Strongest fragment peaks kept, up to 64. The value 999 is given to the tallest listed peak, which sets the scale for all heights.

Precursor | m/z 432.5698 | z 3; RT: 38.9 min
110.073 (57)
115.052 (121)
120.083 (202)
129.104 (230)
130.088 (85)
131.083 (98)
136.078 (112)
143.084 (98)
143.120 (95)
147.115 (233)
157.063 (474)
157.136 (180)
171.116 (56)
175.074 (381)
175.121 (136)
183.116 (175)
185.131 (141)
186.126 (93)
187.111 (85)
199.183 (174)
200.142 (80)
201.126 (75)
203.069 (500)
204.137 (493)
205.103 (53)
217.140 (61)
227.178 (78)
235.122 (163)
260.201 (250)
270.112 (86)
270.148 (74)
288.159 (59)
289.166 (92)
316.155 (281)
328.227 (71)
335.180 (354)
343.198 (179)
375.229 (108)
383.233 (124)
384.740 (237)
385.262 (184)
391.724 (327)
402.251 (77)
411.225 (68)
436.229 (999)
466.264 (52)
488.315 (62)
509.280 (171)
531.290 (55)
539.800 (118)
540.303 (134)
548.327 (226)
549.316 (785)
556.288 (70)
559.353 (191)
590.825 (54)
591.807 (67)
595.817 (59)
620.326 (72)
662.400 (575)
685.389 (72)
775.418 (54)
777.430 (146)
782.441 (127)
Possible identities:
1. LAVDDPHYPLR, highly likely
2. LAVDDPHYPIR, less likely
Mods: none | Formula: C59H90N16O17 | Precursor mass error: +15.9 ppm | Intensity explained: 16% | Cleavages seen: 7 of 10
Peak identities, taking the likeliest candidate:
175.12  y1
385.26  y3
548.33  y4
685.39  y5
343.20  y5++
782.44  y6
391.72  y6++
556.29  y9++
591.81  y10++
185.13  b2
157.14  a2
110.07  imm. H
136.08  imm. Y

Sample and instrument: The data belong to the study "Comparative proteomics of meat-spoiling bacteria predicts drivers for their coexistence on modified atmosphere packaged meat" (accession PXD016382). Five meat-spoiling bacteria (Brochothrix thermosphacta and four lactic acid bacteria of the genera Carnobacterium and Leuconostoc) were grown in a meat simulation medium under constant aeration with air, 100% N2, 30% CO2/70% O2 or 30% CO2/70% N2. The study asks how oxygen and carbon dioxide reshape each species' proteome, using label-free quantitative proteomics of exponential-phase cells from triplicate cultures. Experimental condition: material: bacterial cells; medium: meat simulation medium; time: exponential growth phase. Enzyme used for proteolysis: trypsin. Acquired on Q Exactive HF-X with HCD.